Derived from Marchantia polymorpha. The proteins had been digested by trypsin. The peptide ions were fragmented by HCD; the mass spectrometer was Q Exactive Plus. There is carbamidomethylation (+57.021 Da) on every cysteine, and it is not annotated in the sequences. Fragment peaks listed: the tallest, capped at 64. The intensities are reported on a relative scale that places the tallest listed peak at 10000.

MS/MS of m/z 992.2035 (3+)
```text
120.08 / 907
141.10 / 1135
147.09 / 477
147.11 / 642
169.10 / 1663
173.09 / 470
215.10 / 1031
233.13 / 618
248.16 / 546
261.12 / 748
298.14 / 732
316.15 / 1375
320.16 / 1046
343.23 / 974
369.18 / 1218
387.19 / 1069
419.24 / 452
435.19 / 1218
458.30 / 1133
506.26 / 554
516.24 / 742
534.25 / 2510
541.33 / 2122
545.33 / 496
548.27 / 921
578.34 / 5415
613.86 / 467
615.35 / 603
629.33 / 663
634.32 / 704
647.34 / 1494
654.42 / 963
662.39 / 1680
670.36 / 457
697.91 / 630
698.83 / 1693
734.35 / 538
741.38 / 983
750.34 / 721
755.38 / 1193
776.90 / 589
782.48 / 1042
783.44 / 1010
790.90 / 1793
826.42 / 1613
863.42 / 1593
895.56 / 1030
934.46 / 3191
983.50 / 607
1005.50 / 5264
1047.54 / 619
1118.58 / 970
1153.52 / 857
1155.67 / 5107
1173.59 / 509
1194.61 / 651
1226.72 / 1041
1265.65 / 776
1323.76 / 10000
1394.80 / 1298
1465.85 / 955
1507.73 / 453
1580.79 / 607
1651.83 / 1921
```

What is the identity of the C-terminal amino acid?
The residue is lysine (K).

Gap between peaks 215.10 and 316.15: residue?
Here the gap is 101.05, a match for threonine (T) with its residue mass of 101.05.

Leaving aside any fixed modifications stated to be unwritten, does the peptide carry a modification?
No, none to report.

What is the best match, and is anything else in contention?
VDTAFIPKHEEELAAPAPYIQLPTPVK
Est. probability: 99%

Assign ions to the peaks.
y1 (147.11), y3 (343.23), y5 (541.33), y6 (654.42), y7 (782.48), y8 (895.56), y10 (1155.67), y10++ (578.34), y11 (1226.72), y11++ (613.86), y12 (1323.76), y12++ (662.39), y13 (1394.80), y13++ (697.91), y14 (1465.85), b2 (215.10), b3 (316.15), b4 (387.19), b5 (534.25), b6 (647.34), b11++ (634.32), b12++ (698.83), b13++ (755.38), b14 (1580.79), b14++ (790.90), b15 (1651.83), b15++ (826.42), b3-H2O (298.14), b4-H2O (369.18), b5-H2O (516.24), b6-H2O (629.33), a5 (506.26), int AP-CO (141.10), int AP (169.10), int TA (173.09), int PY-CO (233.13), int PY (261.12), int TAF (320.16), int DTAF (435.19), int PYIQL (615.35), int PAPYIQ (670.36), int PKHEEE (750.34), immonium F (120.08)

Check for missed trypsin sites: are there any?
1: after K8.

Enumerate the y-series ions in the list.
y1, y3, y5, y6, y7, y8, y10, y11, y12, y13 and y14.

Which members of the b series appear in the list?
b2, b3, b4, b5, b6, b11, b12, b13, b14 and b15.

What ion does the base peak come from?
The ion at m/z 1323.76 is y12, corresponding to the last 12 residues (PAPYIQLPTPVK), charge 1+.